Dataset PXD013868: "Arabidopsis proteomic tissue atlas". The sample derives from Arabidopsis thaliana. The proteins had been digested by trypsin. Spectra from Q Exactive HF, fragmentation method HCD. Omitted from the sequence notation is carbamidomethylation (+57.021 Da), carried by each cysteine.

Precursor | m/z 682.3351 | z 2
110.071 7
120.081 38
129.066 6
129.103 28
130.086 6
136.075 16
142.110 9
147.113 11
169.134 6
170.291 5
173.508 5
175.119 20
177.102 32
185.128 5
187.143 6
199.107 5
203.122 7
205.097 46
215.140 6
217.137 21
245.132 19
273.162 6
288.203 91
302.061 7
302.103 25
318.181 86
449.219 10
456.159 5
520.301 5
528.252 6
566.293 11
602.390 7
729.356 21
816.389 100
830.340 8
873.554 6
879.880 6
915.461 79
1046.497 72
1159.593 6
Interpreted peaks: 816.39: y6; 288.20: y2; 318.18: b3; 915.46: y7; 1046.50: y8; 205.10: b2; 120.08: immonium F; 177.10: a2; 217.14: internal IM-CO; 729.36: y5; 175.12: y1; 245.13: internal IM; 136.08: immonium Y; 566.29: y4; 449.22: b4
Match: GFIMVSYYDIR
How sure: 0.90
Modifications: none
Formula: C64H94N14O17S
Calculated mass: 1362.6642 Da
Neutral mass: 1362.656 Da
Order not shown by the fragments: G1-F2, Y8-D9